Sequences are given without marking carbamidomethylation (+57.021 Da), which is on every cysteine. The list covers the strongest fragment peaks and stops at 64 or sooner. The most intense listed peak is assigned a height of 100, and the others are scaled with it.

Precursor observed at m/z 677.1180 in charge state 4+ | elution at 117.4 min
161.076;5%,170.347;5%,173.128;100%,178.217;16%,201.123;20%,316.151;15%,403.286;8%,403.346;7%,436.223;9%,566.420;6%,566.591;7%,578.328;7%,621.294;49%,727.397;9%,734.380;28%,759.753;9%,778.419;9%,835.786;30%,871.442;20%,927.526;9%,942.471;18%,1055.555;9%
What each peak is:
621.294,y7
734.380,y8
871.442,y9
436.223,y9 2+
942.471,y10
1055.555,y11
727.397,y15 2+
759.753,y23 3+
835.786,y25 3+
201.123,b2
316.151,b3
173.128,a2
Suggested sequence: TVDLSSHLAKVTAEVVLAHLGGGSTSR (fairly confident, 90%)
Modified residues: none; Elemental formula: C116H197N35O39; Backbone bonds with an ion: 9 of 26; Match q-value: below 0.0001; Source protein: Dolichyl-diphosphooligosaccharide--protein glycosyltransferase subunit 1 (RPN1, P04843); Observed mass: 2704.443 Da; Order taken from the database: T1-V2, S5-T12, A13-V16, G21-R27

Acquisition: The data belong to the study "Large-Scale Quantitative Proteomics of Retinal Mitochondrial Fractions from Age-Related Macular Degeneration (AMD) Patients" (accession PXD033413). Sample source (organism): Homo sapiens. Sample details: material: retinal pigment epithelium, organelle-enriched fraction; clinical group: early AMD (Minnesota Grading System stage 2). Proteins were digested with trypsin. The data come from Orbitrap Fusion Lumos.